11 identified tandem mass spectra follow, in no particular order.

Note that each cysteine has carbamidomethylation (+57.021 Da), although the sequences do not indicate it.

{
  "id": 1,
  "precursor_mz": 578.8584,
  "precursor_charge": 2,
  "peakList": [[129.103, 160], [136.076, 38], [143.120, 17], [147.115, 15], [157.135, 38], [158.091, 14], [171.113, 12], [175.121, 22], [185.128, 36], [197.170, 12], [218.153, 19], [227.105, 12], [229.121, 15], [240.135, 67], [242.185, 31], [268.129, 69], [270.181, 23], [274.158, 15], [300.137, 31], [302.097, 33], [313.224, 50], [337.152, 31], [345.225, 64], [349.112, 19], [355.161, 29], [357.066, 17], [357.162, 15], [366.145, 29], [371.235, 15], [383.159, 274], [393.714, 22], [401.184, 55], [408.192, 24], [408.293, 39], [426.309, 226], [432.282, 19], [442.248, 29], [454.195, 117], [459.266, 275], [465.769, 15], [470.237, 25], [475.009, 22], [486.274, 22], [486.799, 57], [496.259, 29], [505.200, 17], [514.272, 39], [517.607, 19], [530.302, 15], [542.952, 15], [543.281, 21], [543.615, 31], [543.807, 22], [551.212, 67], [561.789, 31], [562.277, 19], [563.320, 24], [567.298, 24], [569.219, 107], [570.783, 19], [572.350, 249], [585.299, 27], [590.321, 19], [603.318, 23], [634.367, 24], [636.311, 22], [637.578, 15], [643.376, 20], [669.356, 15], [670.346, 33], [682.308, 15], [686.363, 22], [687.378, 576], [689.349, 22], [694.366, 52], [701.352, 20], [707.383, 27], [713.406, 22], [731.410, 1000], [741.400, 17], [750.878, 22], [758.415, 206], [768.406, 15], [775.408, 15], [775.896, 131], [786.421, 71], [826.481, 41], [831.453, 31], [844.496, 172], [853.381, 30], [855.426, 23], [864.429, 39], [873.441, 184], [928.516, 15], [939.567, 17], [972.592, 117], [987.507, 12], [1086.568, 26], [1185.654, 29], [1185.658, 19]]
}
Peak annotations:
147.12 → y1 +K
218.15 → y2 +A
432.28 → y4 +TI
563.32 → y5 +M
634.37 → y6 +A
731.41 → y7 +P
844.50 → y8 +I
972.59 → y9 +K
486.80 → y9^2+
185.13 → b2 +AL
313.22 → b3 +K
426.31 → b4 +I
826.48 → b8
939.57 → b9 +I
129.10 → y1-H2O
713.41 → y7-H2O
408.29 → b4-H2O
157.14 → a2
300.14 → int PAM
401.18 → int PAMT
514.27 → int PAMTI
Possible identities: {"ALKIPAMTIAK": "99%"}
Mods: none
Mass error: -2.3 ppm
Matched intensity: 36%
Residues the ladder does not order: A1-L2

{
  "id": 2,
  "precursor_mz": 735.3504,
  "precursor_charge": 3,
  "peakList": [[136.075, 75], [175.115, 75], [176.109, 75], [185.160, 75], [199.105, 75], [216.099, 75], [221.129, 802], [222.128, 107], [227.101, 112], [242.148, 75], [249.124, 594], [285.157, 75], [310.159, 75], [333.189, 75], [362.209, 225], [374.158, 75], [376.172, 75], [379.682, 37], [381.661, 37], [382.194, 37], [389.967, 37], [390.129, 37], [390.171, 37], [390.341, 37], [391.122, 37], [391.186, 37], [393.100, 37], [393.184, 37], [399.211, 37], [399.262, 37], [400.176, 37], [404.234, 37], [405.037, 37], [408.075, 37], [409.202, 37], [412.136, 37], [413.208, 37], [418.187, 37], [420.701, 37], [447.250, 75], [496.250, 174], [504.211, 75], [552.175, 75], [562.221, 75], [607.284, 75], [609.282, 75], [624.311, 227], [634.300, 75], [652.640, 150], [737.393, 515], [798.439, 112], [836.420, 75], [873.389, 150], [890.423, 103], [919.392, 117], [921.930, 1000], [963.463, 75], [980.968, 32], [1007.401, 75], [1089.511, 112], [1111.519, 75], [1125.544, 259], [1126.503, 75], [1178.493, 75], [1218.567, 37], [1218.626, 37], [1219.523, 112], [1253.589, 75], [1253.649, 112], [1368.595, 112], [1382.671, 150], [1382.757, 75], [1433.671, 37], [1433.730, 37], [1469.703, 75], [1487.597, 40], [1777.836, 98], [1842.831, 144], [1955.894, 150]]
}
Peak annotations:
175.12 → y1 +R
333.19 → y3 +SA
496.25 → y4 +Y
624.31 → y5 +Q
737.39 → y6 +L
1125.54 → y9 +CEV
1253.65 → y10 +K
1382.67 → y11 +E
1469.70 → y12 +S
873.39 → y14^2+ +EM(+15.99)
1842.83 → y15 +P
921.93 → y15^2+
1955.89 → y16 +L
652.64 → y16^3+
249.12 → b2 +TF
362.21 → b3 +L
1368.60 → b11
607.28 → y5-NH3
221.13 → a2
227.10 → int PE
242.15 → int LQ
136.08 → immonium Y
Possible identities: {"TFLPEM(+15.99)SEKCEVLQYSAR": "99%"}
Mods: oxidation on M6
Mass error: +0.2 ppm
Matched intensity: 61%
Residues the ladder does not order: T1-F2, E5-M6, C10-E11, S16-A17

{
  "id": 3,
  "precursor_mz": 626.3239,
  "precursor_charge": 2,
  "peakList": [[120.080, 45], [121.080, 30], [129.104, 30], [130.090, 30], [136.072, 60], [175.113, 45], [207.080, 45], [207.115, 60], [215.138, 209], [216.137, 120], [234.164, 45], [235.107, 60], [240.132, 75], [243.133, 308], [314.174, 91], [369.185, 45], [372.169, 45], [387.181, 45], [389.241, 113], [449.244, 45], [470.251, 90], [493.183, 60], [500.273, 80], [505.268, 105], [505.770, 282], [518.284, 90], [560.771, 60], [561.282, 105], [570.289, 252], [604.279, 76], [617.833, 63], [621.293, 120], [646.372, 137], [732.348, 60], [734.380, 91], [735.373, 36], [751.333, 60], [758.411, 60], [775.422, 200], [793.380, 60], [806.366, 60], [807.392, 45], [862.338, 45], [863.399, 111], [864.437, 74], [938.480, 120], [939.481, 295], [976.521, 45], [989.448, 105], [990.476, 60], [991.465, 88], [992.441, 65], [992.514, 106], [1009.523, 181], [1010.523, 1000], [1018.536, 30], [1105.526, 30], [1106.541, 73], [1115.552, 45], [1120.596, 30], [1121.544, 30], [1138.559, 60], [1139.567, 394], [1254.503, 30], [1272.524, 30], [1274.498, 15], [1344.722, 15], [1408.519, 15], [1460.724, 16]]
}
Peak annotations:
389.24 → y3 +LEK
518.28 → y4 +E
646.37 → y5 +K
775.42 → y6 +E
938.48 → y7 +Y
1009.52 → y8 +A
505.27 → y8^2+
1138.56 → y9 +E
243.13 → b2 +IE
314.17 → b3 +A
734.38 → b6 +YEK
863.40 → b7 +E
1105.53 → b9 +LE
129.10 → y1-H2O
500.27 → y4-H2O
1121.54 → y9-NH3
560.77 → y9-H2O^2+
561.28 → y9-NH3^2+
215.14 → a2
Possible identities: {"IEAYEKELEK": "99%"}
Mods: none
Mass error: -4.9 ppm
Matched intensity: 31%
Residues the ladder does not order: L8-E9

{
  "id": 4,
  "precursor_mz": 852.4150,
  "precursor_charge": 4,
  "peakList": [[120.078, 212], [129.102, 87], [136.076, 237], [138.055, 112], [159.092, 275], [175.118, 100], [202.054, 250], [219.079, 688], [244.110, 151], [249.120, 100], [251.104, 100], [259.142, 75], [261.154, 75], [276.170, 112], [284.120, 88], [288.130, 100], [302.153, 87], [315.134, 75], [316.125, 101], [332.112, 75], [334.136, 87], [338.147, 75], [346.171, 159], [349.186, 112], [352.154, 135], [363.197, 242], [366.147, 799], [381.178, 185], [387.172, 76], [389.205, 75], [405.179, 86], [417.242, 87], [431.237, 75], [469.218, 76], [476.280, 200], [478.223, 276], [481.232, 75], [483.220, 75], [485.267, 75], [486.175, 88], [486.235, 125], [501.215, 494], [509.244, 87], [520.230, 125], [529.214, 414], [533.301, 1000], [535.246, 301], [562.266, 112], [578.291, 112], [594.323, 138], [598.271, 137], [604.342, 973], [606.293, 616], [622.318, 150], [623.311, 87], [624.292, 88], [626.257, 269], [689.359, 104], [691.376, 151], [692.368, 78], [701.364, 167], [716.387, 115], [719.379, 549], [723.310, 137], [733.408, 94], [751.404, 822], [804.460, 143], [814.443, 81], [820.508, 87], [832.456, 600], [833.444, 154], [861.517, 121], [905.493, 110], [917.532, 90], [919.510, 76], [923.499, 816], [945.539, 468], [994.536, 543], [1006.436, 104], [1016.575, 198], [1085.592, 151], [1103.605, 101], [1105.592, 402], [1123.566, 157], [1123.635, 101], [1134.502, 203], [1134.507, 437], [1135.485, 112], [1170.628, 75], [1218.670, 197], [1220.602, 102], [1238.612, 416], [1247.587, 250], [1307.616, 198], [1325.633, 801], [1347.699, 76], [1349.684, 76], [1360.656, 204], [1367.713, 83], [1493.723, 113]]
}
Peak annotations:
175.12 → y1 +R
276.17 → y2 +T
363.20 → y3 +S
476.28 → y4 +L
533.30 → y5 +G
604.34 → y6 +A
751.40 → y7 +F
923.50 → y9 +AT
994.54 → y10 +A
1123.57 → y11 +E
1238.61 → y12 +D
1325.63 → y13 +S
219.08 → b2 +AM(+15.99)
366.15 → b3 +F
529.21 → b4 +Y
626.26 → b5 +P
723.31 → b6 +P
1006.44 → b9 +PGE
1134.50 → b11 +GA
1247.59 → b12 +L
1360.66 → b13 +L
259.14 → y2-NH3
346.17 → y3-NH3
733.41 → y7-H2O
905.49 → y9-H2O
1220.60 → y12-H2O
1307.62 → y13-H2O
1493.72 → y14-H2O
562.27 → b5-CH4SO
338.15 → a3
501.22 → a4
598.27 → a5
251.10 → int SY
349.19 → int PPPG
381.18 → int PPGE
535.25 → int PPPGEG
120.08 → immonium F
136.08 → immonium Y
159.09 → immonium W
Possible identities: {"AM(+15.99)FYPPPGEGALLLASYTWSDEAATFAGLSTR": "99%"}
Mods: oxidation on M2
Mass error: +2.4 ppm
Matched intensity: 58%
Protein match: Amine oxidase (IL4I1, A0A8D0TQD1)
Location: 391-422
Residues the ladder does not order: A1-M2, P7-E9, G10-A11, L14-W19, A24-T25

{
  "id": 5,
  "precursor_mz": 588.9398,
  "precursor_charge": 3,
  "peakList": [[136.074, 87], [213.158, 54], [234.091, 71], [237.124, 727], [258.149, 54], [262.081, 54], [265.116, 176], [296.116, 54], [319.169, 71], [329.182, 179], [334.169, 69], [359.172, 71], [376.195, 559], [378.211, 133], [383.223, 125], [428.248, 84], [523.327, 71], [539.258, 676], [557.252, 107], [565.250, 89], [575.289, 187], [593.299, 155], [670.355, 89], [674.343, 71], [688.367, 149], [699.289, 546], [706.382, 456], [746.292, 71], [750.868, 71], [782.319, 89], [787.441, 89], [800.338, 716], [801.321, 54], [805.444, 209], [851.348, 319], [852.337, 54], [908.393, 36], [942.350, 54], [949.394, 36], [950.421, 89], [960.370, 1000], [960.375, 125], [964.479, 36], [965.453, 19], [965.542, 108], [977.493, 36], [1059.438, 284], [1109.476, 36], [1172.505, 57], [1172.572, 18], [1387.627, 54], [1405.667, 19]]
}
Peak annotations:
319.17 → y3 +GSR
376.20 → y4 +G
539.26 → y5 +Y
699.29 → y6 +C
800.34 → y7 +T
960.37 → y8 +C
1059.44 → y9 +V
1172.51 → y10 +L
1387.63 → y13 +GSA
265.12 → b2 +TY
593.30 → b6
706.38 → b7 +L
805.44 → b8 +V
359.17 → y4-NH3
782.32 → y7-H2O
942.35 → y8-H2O
575.29 → b6-H2O
688.37 → b7-H2O
787.44 → b8-H2O
237.12 → a2
329.18 → int LGSA
136.07 → immonium Y
Possible identities: {"TYLGSALVCTCYGGSR": "99%"}
Mods: only the fixed ones
Mass error: +0.3 ppm
Matched intensity: 75%
Residues the ladder does not order: T1-Y2, G4-A6, G14-R16

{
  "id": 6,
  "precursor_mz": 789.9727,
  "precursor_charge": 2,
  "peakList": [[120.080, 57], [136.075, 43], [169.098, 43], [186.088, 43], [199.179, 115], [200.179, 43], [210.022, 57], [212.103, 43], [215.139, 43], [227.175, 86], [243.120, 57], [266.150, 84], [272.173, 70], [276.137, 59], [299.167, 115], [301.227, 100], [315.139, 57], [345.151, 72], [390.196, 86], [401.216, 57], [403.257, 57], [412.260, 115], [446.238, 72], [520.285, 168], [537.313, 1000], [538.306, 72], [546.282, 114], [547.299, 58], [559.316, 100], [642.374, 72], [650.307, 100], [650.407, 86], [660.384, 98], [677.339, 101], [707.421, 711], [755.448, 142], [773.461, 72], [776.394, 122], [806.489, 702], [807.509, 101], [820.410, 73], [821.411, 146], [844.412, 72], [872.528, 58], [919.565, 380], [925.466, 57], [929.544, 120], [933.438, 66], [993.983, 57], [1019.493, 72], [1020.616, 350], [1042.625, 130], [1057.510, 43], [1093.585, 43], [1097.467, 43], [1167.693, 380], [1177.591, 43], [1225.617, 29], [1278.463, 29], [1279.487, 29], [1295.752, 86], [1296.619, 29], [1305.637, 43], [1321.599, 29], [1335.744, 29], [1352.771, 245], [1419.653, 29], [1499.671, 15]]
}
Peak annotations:
272.17 → y2 +PR
537.31 → y5 +PPA
650.41 → y6 +I
707.42 → y7 +G
806.49 → y8 +V
919.57 → y9 +L
1020.62 → y10 +T
1167.69 → y11 +F
1295.75 → y12 +Q
1352.77 → y13 +G
227.18 → b2 +LL
412.26 → b4 +GQ
559.32 → b5 +F
660.38 → b6 +T
773.46 → b7 +L
872.53 → b8 +V
929.54 → b9 +G
1042.63 → b10 +I
520.29 → y5-NH3
1335.74 → y13-NH3
755.45 → b7-H2O
199.18 → a2
169.10 → int PA
186.09 → int GQ
215.14 → int TL
266.15 → int PPA
276.14 → int QF
446.24 → int LGQF
120.08 → immonium F
Possible identities: {"LLGQFTLVGIPPAPR": "99%"}
Mods: none
Mass error: +0.9 ppm
Matched intensity: 70%
Residues the ladder does not order: P11-A13, P14-R15

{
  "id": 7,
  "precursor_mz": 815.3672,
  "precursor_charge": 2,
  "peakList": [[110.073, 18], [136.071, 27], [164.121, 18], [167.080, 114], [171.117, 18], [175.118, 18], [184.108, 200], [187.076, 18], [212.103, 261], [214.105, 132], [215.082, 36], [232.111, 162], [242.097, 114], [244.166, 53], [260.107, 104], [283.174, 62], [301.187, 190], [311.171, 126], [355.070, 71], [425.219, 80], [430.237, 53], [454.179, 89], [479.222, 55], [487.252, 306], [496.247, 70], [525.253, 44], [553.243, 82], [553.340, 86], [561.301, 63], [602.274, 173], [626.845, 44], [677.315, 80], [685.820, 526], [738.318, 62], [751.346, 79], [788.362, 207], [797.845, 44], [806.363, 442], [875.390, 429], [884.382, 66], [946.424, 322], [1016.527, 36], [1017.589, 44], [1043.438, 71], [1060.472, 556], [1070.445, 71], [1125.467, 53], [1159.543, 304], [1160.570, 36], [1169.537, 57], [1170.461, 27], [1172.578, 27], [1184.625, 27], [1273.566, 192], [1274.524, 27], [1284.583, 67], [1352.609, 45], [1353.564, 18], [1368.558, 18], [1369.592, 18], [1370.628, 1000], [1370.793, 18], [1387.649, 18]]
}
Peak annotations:
244.17 → y2 +PK
301.19 → y3 +G
430.24 → y4 +E
487.25 → y5 +G
602.27 → y6 +D
788.36 → y7 +W
875.39 → y8 +S
946.42 → y9 +A
1060.47 → y10 +N
1159.54 → y11 +V
1273.57 → y12 +N
1370.63 → y13 +P
685.82 → y13^2+
751.35 → y14^2+ +M
260.11 → b2 +QM
283.17 → y3-H2O
1043.44 → y10-NH3
1352.61 → y13-H2O
677.32 → y13-NH3^2+
242.10 → b2-H2O
454.18 → b4-NH3
553.24 → b5-NH3
738.32 → b7-NH3
1125.47 → b10-H2O
1368.56 → b13-H2O
232.11 → a2
806.36 → precursor-H2O^2+
184.11 → int PN-CO
212.10 → int PN
311.17 → int PNV
Possible identities: {"QMPNVNASWDGEGPK": "99%"}
Mods: none
Mass error: -3.3 ppm
Matched intensity: 81%
Residues the ladder does not order: P14-K15

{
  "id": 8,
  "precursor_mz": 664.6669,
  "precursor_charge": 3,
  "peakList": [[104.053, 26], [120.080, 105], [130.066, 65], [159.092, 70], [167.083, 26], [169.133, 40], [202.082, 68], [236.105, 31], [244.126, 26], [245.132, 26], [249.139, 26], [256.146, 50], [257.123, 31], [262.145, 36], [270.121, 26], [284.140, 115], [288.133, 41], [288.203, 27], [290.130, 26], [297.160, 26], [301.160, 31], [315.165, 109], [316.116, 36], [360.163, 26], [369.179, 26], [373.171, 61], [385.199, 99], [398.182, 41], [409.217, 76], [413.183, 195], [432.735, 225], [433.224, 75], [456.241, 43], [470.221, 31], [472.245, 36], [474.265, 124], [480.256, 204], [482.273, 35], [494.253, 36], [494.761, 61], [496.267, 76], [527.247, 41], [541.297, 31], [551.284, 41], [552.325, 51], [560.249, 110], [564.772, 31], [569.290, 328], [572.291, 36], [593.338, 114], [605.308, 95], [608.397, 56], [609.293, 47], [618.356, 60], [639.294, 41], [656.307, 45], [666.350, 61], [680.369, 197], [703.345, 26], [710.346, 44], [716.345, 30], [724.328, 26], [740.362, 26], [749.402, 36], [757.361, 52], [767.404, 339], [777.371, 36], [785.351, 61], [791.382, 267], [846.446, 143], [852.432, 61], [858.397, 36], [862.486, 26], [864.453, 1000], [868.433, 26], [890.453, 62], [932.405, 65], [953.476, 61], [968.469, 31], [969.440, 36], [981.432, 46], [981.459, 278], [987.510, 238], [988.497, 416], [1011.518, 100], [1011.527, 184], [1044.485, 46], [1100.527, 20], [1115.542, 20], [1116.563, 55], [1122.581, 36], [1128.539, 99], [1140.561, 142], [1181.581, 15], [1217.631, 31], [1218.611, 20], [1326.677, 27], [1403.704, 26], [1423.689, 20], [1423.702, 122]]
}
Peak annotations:
409.22 → y3 +FSR
480.26 → y4 +A
593.34 → y5 +L
680.37 → y6 +S
767.40 → y7 +S
864.45 → y8 +P
432.74 → y8^2+
1011.53 → y9 +F
1140.56 → y10 +E
1423.70 → y12 +PW
244.13 → b2 +DK
373.17 → b3 +E
470.22 → b4 +P
569.29 → b5 +V
666.35 → b6 +P
852.43 → b7 +W
981.46 → b8 +E
1128.54 → b9 +F
564.77 → b9^2+
749.40 → y7-H2O
846.45 → y8-H2O
703.35 → y12-H2O^2+
551.28 → b5-H2O
541.30 → a5
953.48 → a8
256.15 → int PW-CO
284.14 → int PW
413.18 → int PWE
456.24 → int PSSLA
560.25 → int PWEF
120.08 → immonium F
159.09 → immonium W
Possible identities: {"DKEPVPWEFPSSLAFSR": "99%"}
Mods: none
Mass error: -0.0 ppm
Matched intensity: 55%
Residues the ladder does not order: D1-K2, F15-R17

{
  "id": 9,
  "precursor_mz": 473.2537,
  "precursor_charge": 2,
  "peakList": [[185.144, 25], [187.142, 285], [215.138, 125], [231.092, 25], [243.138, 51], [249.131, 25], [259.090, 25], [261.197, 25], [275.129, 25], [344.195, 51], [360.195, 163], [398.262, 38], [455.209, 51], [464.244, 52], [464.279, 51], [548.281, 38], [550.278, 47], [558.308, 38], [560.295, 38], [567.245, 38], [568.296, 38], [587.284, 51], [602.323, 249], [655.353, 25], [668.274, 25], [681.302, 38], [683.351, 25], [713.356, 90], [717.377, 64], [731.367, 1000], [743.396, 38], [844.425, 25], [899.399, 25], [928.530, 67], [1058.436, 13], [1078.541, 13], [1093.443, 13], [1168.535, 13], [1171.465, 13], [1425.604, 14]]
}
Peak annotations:
360.20 → y3 +GQR
602.32 → y5 +EL
731.37 → y6 +E
215.14 → b2 +TL
713.36 → y6-H2O
455.21 → b4-H2O
568.30 → b5-H2O
187.14 → a2
464.24 → precursor-H2O^2+
259.09 → int EE
Possible identities: {"TLEELGQR": "85%"}
Mods: none
Mass error: +0.1 ppm
Matched intensity: 68%
Protein match: Mucin 5B, oligomeric mucus/gel-forming (MUC5B, A0A8W4FBP7)
Residues the ladder does not order: T1-L2, E4-L5, G6-R8

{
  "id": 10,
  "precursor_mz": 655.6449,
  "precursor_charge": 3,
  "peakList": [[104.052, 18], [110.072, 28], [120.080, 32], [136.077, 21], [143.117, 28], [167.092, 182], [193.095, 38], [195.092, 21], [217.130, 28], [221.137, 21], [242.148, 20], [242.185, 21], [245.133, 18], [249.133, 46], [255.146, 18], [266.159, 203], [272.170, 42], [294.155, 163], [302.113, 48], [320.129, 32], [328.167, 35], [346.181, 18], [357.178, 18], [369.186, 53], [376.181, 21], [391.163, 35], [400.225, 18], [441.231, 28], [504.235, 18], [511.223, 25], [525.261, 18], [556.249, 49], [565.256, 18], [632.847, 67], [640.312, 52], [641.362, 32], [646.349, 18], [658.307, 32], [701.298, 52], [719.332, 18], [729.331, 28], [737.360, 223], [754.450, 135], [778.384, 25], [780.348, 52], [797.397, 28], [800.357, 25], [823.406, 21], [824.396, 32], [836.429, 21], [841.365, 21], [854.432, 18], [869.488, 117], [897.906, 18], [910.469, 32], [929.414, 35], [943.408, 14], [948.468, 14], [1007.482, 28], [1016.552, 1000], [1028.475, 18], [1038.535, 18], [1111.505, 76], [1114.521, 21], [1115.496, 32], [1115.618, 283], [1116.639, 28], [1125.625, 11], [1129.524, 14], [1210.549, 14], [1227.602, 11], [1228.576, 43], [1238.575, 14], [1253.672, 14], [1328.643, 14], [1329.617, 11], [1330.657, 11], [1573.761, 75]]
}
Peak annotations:
640.31 → y6
737.36 → y7 +P
369.19 → y7^2+
836.43 → y8 +V
701.30 → b6
800.36 → b7 +V
929.41 → b8 +E
1028.48 → b9 +V
1129.52 → b10 +T
565.26 → b10^2+
1228.58 → b11 +V
1111.51 → b10-H2O
556.25 → b10-H2O^2+
110.07 → immonium H
136.08 → immonium Y
Possible identities: {"YDGDHLVEVTVPSSYAGR": "90%"}
Mods: none
Mass error: -7.5 ppm
Matched intensity: 17%
Residues the ladder does not order: Y1-L6, S13-R18

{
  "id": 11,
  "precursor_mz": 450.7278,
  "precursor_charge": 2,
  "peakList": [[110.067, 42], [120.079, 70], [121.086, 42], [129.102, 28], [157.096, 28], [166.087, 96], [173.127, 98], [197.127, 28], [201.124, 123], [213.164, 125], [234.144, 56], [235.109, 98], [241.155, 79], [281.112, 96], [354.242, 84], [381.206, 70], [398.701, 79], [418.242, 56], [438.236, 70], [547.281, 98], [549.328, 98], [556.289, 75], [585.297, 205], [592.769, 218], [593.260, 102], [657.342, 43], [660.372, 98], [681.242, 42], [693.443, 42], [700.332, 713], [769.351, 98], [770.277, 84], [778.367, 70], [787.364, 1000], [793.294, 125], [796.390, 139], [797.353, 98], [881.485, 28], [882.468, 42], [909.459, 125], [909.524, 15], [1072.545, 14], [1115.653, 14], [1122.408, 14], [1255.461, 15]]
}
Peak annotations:
234.14 → y2 +SK
438.24 → y4 +GF
585.30 → y5 +F
700.33 → y6 +D
787.36 → y7 +S
201.12 → b2 +LS
129.10 → y1-H2O
769.35 → y7-H2O
173.13 → a2
235.11 → int FS
120.08 → immonium F
Possible identities: {"LSDFGFSK": "99%"}
Mods: none
Mass error: +2.4 ppm
Matched intensity: 51%
Residues the ladder does not order: G5-F6, S7-K8

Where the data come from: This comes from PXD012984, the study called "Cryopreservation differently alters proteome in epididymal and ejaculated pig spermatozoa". Species sampled: Sus scrofa domesticus. Sample conditions: material: spermatozoa. Protein cleavage by trypsin. The measurements were made on TripleTOF 5600.